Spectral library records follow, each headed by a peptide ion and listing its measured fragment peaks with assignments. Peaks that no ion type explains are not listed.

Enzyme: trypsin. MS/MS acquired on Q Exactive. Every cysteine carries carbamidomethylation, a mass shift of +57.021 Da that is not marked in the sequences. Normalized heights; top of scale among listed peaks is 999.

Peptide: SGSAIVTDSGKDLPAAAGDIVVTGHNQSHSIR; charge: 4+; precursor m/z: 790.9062
232.0907 59 b3
240.1346 46 internal PAA
285.1191 213 b4-H2O
303.1300 150 b4
357.1780 41 internal AGDI
375.2356 38 y3
388.1830 19 internal DSGK
388.2192 68 a5
398.2038 33 b5-H2O
416.2138 100 b5
483.2207 83 internal PAAAGD
512.2941 47 y4
515.2832 34 b6
518.2584 30 y9++
599.3271 42 y5
727.3820 66 y6
841.4277 165 y7
978.4899 105 y8
1035.5083 287 y9
1118.5374 197 b12
1136.5560 660 y10
1231.6174 145 b13
1235.6270 623 y11
1334.6887 340 y12
1447.7710 118 y13
1619.8257 366 y15
1690.8669 282 y16
1761.8973 250 y17
1832.9360 118 y18
1912.9785 63 y19-NH3
1929.9907 999 y19
2043.0648 132 y20
2158.0967 119 y21
2646.3203 232 y26
2727.3704 50 y27-H2O
Assignment confidence: confident

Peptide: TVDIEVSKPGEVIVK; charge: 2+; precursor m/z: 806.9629
130.0865 70 y1-NH3
147.1128 144 y1
173.1288 404 a2
201.1235 358 b2
216.1345 38 internal SK
229.1181 105 internal DI
243.1347 63 internal IE
246.1813 129 y2
284.1246 49 internal PGE
298.1398 29 b3-H2O
316.1503 637 b3
358.1608 169 internal DIE
359.2656 81 y3
383.1923 198 internal PGEV
401.2399 99 a4
429.2366 99 b4
457.2305 66 internal VDIE
458.3348 73 y4
496.2777 172 internal PGEVI
540.2659 116 b5-H2O
558.2775 180 b5
595.3472 97 internal PGEVIV
657.3458 36 b6
723.4396 66 y7-H2O
741.4510 999 y7
869.5477 176 y8
956.5776 612 y9
1055.6477 477 y10
1166.6787 37 y11-H2O
1184.6870 479 y11
1254.6655 71 b12
1297.7744 68 y12
1412.7983 346 y13
1612.9113 296 precursor
Assignment confidence: confident

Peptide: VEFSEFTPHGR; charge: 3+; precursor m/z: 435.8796
102.0553 198 imm E
110.0717 149 imm H
120.0810 868 imm F
175.1190 164 y1
189.0869 73 internal SE-CO
195.0879 85 internal HG
199.0716 46 internal SE-H2O
201.1236 537 a2
207.1128 142 internal FS-CO
217.0822 138 internal SE
217.0976 112 internal FS-H2O
229.1184 225 b2
231.1131 79 internal FT-H2O
232.1405 77 y2
235.1080 61 internal FS
235.1183 65 internal PH
249.1234 238 internal FT
259.1077 56 internal EF-H2O
277.1182 78 internal EF
346.1396 113 internal EFS-H2O
364.1512 59 internal EFS
369.1994 87 y3
449.2262 54 y4-NH3
466.2524 999 y4
567.2996 331 y5
714.3685 552 y6
825.4007 68 y7-H2O
843.4106 247 y7
912.4344 44 y8-H2O
930.4430 439 y8
Assignment confidence: confident

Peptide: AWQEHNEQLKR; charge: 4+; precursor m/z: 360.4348
101.0706 122 imm Q
102.0555 154 imm E
110.0717 405 imm H
159.0918 801 imm W
175.1191 622 y1
230.1288 207 a2
249.0982 132 internal EH-H2O
252.1098 48 internal HN
267.1095 65 internal EH
303.2141 290 y2
328.1988 47 y5-H2O++
394.2253 87 y6++
416.2982 488 y3
454.2419 143 y7-NH3++
527.3311 135 y4-NH3
544.3564 263 y4
582.3027 91 y9-H2O++
655.3918 59 y5-H2O
673.3990 203 y5
770.4179 193 y6-NH3
787.4425 584 y6
924.5018 839 y7
1035.5352 189 y8-H2O
1164.5757 999 y9-NH3
1350.6552 300 y10-NH3
Assignment confidence: confident

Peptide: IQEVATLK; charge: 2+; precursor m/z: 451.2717
72.0813 95 imm V
74.0609 73 imm T
84.0450 42 imm E-H2O
84.0814 87 imm K-NH3
86.0969 999 imm L/I
101.0714 41 imm Q
129.1022 144 y1-H2O
130.0866 89 y1-NH3
145.0973 77 internal AT-CO
147.1130 162 y1
155.0816 19 internal AT-H2O
173.0924 45 internal AT
187.1440 214 internal TL-CO
215.1393 60 internal TL
225.1234 47 b2-NH3
229.1182 21 internal EV
242.1500 62 b2
254.1495 25 internal VAT-H2O
258.1087 31 internal QE
260.1966 64 y2
272.1604 23 internal VAT
300.1559 20 internal EVA
361.2446 108 y3
401.2029 21 internal EVAT
414.2710 24 y4-H2O
432.2819 117 y4
531.3507 72 y5
642.3873 33 y6-H2O
660.3926 212 y6
770.4385 158 y7-H2O
771.4263 127 y7-NH3
788.4496 85 y7
Assignment confidence: confident

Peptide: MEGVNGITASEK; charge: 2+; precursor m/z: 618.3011
86.0964 250 imm L/I
102.0555 28 imm E
104.0533 259 imm M
129.1026 999 y1-H2O
130.0867 90 y1-NH3
147.1131 175 y1
233.0956 292 a2
258.1447 42 y2-H2O
261.0906 220 b2
318.1123 276 b3
363.1874 155 y3
434.2242 107 y4
517.2616 37 y5-H2O
535.2727 327 y5
648.3578 29 y6
705.3777 258 y7
802.3958 75 y8-NH3
819.4222 488 y8
918.4874 80 y9
975.5101 370 y10
1104.5498 37 y11
Assignment confidence: confident